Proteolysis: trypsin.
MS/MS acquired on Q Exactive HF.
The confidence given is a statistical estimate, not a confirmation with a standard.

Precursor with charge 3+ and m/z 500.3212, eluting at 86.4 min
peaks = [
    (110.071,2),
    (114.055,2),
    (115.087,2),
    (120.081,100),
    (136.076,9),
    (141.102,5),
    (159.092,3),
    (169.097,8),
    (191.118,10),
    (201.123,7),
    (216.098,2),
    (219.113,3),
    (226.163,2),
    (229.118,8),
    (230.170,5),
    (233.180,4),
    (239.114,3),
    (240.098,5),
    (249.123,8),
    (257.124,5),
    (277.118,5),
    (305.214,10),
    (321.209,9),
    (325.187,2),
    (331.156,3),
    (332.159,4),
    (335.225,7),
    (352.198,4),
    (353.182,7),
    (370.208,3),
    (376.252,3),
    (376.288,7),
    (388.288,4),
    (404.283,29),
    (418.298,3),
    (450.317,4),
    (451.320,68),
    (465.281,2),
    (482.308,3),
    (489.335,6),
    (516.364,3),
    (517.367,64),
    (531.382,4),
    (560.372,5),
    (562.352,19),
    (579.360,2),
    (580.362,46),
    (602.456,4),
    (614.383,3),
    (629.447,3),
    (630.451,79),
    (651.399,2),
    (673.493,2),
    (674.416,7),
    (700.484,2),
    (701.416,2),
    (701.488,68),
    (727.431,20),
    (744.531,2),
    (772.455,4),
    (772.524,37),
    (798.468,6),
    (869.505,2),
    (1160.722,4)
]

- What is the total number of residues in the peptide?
  Peptide length = 8 residues.

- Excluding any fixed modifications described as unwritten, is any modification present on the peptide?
  Yes. On the peptide: a TMTpro tag on the N-terminus and a TMTpro tag on K8.

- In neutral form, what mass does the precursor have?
  Evaluating 3 × (m/z − 1.00728) gives 1497.942 Da.

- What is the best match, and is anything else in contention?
  1. (+304.21)-VLLAAFEK(+304.21)	99%

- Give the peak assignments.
  y1 (451.32), y1 2+ (226.16), y2 (580.36), y3 (727.43), y4 (798.47), y5 (869.51), b1 (404.28), b2 (517.37), b3 (630.45), b4 (701.49), b5 (772.52), y2-H2O (562.35), a1 (376.29), a3 (602.46), a4 (673.49), a5 (744.53), int AF-CO (191.12), int AF (219.11), int FE-CO (249.12), int FE (277.12), imm(F) (120.08), tag ion (305.21)

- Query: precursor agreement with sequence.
  m/z calculated: 500.3211. Resulting error: +0.1 ppm.